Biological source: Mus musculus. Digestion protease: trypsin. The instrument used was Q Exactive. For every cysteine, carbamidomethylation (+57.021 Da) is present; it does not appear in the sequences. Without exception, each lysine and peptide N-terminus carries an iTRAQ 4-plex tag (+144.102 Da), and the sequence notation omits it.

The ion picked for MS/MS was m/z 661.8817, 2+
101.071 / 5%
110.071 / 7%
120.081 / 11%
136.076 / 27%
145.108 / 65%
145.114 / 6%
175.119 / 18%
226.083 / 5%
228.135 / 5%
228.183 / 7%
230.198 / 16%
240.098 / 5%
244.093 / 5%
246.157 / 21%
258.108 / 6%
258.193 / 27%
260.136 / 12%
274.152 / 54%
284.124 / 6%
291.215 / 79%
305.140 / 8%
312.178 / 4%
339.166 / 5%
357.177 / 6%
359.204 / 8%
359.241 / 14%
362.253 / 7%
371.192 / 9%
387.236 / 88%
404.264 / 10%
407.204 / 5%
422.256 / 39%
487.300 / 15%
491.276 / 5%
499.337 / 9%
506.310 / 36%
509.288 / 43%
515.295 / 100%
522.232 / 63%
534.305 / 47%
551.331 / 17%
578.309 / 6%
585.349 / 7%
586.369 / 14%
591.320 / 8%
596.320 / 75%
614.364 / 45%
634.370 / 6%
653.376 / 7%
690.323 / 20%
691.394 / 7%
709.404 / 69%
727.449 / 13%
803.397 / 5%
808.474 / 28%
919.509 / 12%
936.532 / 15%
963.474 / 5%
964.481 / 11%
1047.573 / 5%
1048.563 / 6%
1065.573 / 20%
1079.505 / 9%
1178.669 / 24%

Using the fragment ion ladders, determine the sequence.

The precursor sits at m/z 661.8817 with charge 2+, so the neutral mass is 1321.749 Da.

y ions read from the C-terminal end; the starting point is water plus a proton (19.018):
y1 291.215: +272.197 = K(+144.10)
y2 422.256: +131.041 = M
y3 509.288: +87.032 = S
y4 596.320: +87.032 = S
y5 709.404: +113.084 = L/I
y6 808.474: +99.070 = V
y7 936.532: +128.058 = Q
y8 1065.573: +129.041 = E
Step from the last y ion to MH+: 257.18 = L/I with the terminal +144.10

Starting from a proton (1.007), the b series reads from the N-terminus:
b1 258.193: +257.186 = L/I with the terminal +144.10
b2 387.236: +129.043 = E
b3 515.295: +128.059 = Q
b4 614.364: +99.069 = V
b5 727.449: +113.085 = L/I

Matched to LEQVLSSMK, 1321.752 Da calc. Note that the steps do not separate L from I.

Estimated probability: 0.99
Fragment ions: 101.071 is immonium Q | 145.108 is intact tag | 228.135 is internal QV | 230.198 is a1 | 240.098 is internal EQ-H2O | 258.108 is internal EQ | 258.193 is b1 | 291.215 is y1 | 339.166 is internal EQV-H2O | 357.177 is internal EQV | 359.241 is a2 | 387.236 is b2 | 422.256 is y2 | 487.300 is a3 | 491.276 is y3-H2O | 509.288 is y3 | 515.295 is b3 | 578.309 is y4-H2O | 586.369 is a4 | 596.320 is y4 | 614.364 is b4 | 653.376 is p-NH3(2+) | 691.394 is y5-H2O | 709.404 is y5 | 727.449 is b5 | 808.474 is y6 | 919.509 is y7-NH3 | 936.532 is y7 | 1047.573 is y8-H2O | 1065.573 is y8